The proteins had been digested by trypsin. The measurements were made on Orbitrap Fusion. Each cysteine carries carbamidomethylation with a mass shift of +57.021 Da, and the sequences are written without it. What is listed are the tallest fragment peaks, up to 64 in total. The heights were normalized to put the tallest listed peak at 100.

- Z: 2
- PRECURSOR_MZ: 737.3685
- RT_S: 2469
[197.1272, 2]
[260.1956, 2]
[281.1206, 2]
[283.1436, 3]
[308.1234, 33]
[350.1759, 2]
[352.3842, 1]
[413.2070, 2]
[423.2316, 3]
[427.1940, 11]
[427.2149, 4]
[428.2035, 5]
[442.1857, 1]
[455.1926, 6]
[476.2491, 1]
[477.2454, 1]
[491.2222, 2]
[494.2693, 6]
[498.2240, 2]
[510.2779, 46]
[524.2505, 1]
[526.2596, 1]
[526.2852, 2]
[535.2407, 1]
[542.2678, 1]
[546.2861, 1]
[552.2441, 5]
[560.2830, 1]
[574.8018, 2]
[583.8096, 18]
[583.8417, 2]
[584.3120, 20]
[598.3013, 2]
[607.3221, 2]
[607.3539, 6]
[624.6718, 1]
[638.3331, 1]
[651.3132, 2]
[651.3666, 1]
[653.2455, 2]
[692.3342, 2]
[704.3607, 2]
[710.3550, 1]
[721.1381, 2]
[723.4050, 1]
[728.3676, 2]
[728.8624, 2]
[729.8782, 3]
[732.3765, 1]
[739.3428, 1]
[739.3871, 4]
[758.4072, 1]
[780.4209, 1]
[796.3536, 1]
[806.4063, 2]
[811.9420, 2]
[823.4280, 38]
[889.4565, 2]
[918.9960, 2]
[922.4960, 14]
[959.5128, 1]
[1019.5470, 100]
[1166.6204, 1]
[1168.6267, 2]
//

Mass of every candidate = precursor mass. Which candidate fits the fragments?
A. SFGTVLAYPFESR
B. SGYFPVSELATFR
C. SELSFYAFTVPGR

B, namely SGYFPVSELATFR. Ion matches (b and y): 0 for A, 13 for B and 0 for C.

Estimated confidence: high, 99%
Fragment annotation:
197.1272 PV internal
308.1234 b3
423.2316 y3
427.1940 a4
455.1926 b4
477.2454 y4-NH3
494.2693 y4
510.2779 y9++
524.2505 a5
526.2852 PVSEL internal
552.2441 b5
574.8018 y10-H2O++
583.8096 y10++
584.3120 y10++ isotope
607.3539 y5
651.3132 b6
728.3676 precursor-H2O++
728.8624 precursor-NH3++
806.4063 y7-NH3
823.4280 y7
922.4960 y8
1019.5470 y9
1166.6204 y10